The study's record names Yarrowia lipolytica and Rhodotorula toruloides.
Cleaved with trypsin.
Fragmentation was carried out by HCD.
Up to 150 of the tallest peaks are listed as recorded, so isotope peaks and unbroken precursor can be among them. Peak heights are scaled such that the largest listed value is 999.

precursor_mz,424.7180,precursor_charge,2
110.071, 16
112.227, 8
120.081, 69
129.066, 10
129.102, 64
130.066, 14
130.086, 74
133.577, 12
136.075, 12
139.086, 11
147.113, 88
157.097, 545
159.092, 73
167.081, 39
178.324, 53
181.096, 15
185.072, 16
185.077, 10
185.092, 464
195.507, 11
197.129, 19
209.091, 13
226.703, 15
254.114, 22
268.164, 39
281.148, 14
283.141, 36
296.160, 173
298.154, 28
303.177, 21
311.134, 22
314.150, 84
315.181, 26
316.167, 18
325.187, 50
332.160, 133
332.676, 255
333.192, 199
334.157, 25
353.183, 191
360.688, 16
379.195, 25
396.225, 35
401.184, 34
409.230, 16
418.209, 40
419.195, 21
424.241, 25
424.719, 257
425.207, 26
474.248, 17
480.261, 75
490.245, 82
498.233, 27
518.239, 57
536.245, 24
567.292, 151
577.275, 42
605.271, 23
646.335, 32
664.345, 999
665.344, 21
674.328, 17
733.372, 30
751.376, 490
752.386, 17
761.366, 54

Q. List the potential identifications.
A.
1) PSPSFWK (very strong)

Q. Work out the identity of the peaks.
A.
* 147.11 = y1
* 333.19 = y2
* 480.26 = y3
* 567.29 = y4
* 664.35 = y5
* 332.68 = y5^2
* 751.38 = y6
* 185.09 = b2
* 129.10 = y1-18
* 130.09 = y1-17
* 315.18 = y2-18
* 316.17 = y2-17
* 646.34 = y5-18
* 733.37 = y6-18
* 167.08 = b2-18
* 498.23 = b5-18
* 157.10 = a2
* 424.72 = p^2
* 314.15 = internal PSF-18
* 332.16 = internal PSF
* 334.16 = internal FW
* 419.20 = internal SPSF
* 518.24 = internal PSFW
* 120.08 = immonium F
* 159.09 = immonium W
* 665.34 = y5 13C
* 752.39 = y6 13C

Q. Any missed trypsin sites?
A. Missed cleavages: none.